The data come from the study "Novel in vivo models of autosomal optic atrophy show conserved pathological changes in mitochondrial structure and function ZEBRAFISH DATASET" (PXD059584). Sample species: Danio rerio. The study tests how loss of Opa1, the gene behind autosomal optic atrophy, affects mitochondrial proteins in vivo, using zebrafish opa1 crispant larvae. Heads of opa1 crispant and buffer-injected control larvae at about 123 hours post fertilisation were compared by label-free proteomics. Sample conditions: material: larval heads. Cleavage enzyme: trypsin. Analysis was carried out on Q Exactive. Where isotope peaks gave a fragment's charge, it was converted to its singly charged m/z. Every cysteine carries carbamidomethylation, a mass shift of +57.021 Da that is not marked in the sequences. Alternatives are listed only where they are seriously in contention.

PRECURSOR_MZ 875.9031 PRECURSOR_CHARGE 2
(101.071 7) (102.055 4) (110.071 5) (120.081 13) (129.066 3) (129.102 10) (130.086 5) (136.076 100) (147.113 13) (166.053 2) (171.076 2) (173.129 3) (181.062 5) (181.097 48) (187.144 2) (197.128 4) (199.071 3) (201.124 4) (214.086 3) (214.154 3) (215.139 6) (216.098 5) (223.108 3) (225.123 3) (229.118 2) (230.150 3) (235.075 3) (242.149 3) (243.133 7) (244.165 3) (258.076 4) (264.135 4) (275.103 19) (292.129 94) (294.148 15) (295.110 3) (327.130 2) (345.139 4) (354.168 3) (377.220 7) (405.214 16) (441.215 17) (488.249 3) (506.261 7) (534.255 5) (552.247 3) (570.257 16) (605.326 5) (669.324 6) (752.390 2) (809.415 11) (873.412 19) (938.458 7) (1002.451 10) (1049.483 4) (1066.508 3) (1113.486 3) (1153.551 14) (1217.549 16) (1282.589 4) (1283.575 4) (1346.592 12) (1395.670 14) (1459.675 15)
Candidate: YQLESQEGFVEFM(ox)K [very high]
Chemical formula: C79H115N17O26S | Calculated mass: 1749.7920 Da | Matched intensity: 83% | Bonds covered: 10 of 13 | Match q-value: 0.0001 | Taxon: Danio rerio | Precursor neutral mass: 1749.792 Da | Residues the ladder does not order: Y1-Q2, S5-Q6, G8-F9
Labelled peaks:
101.071 imm Q
102.055 imm E
120.081 imm F
129.102 y(1)-H2O
130.086 y(1)-NH3
136.076 imm Y
147.113 y(1)
201.124 internal-VE-CO
214.154 internal-QL-CO
215.139 internal-LE-CO
216.098 internal-SQ
225.123 internal-LE-H2O
229.118 internal-VE
230.150 y(2)-CH4SO
242.149 internal-QL
243.133 internal-LE
264.135 a(2)
275.103 b(2)-NH3
292.129 b(2)
294.148 y(2)
295.110 internal-FM(ox)
327.130 internal-ESQ-H2O
345.139 internal-ESQ
377.220 a(3)
405.214 b(3)
441.215 y(3)
506.261 a(4)
534.255 b(4)
552.247 y(4)-H2O
570.257 y(4)
605.326 y(5)-CH4SO
669.324 y(5)
809.415 y(7)-CH4SO
873.412 y(7)
938.458 y(8)-CH4SO
1002.451 y(8)
1113.486 y(9)-NH3
1153.551 y(10)-CH4SO
1217.549 y(10)
1282.589 y(11)-CH4SO
1346.592 y(11)
1395.670 y(12)-CH4SO
1459.675 y(12)